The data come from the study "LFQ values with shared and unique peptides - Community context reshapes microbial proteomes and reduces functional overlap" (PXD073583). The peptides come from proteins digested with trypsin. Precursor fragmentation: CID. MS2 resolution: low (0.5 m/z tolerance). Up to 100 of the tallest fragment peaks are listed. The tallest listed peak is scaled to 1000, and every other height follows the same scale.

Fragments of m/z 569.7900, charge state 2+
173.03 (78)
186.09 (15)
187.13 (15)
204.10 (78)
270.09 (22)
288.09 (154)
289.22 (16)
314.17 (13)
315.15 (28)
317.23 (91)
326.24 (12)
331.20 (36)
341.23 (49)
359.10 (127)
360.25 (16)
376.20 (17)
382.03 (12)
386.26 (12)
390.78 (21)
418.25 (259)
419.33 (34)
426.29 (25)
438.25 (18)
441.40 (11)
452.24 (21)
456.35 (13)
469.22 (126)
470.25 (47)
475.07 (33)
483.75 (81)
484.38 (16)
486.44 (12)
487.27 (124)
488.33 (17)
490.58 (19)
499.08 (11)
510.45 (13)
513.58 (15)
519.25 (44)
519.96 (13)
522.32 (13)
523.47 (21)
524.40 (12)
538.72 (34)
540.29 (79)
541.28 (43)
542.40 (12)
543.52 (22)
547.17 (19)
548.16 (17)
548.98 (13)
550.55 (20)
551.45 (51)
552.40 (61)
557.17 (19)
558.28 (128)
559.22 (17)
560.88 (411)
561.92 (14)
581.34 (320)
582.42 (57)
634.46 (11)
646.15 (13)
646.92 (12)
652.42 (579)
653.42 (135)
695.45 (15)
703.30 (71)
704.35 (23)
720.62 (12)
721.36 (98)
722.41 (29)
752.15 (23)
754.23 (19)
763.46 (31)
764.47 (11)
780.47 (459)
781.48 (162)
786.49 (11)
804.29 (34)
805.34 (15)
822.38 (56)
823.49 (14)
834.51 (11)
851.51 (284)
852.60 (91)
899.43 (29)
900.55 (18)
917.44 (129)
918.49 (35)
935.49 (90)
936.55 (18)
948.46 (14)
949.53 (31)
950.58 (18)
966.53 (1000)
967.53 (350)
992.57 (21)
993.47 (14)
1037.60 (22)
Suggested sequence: TADAQAYTIGK
Estimated confidence: 99%
Could also be: none in contention
Modifications: none | Precursor mass error: -1.0 ppm | Bonds covered: 10 of 10 | Protein: ATP-dependent zinc metalloprotease FtsH (ftsH, A0A1M5ZZW6) | Position in protein: 34-44 | Taxon: Butyrivibrio fibrisolvens | Neutral mass: 1137.565 Da | Stretches of unproven order: none
Explained peaks: y9 = 966.53, y6 = 652.42, y7 = 780.47, parent-H2O²⁺ = 560.88, y9+i = 967.53, y5 = 581.34, y8 = 851.51, y4 = 418.25, y7+i = 781.48, b3 = 288.09, y6+i = 653.42, b9-H2O = 917.44, b6 = 558.28, b4 = 359.10, b5-H2O = 469.22, b5 = 487.27, b7 = 721.36, y3 = 317.23, y8+i = 852.60, b9 = 935.49, y9²⁺ = 483.75, b6-H2O = 540.29, b2 = 173.03, y2 = 204.10, b7-H2O = 703.30, y5+i = 582.42, b8 = 822.38, b4-H2O = 341.23, y10²⁺ = 519.25, a4 = 331.20, b8-H2O = 804.29, y4+i = 419.33, y9-NH3 = 949.53, y7-NH3 = 763.46, b7+i = 722.41, y8²⁺ = 426.29, b3-H2O = 270.09, y10 = 1037.60, b10 = 992.57, y7²⁺ = 390.78, b9+i = 936.55, y9-NH3+i = 950.58, b6+i = 559.22, b5+i = 488.33, b4+i = 360.25, b10+i = 993.47, b8+i = 823.49, y7-NH3+i = 764.47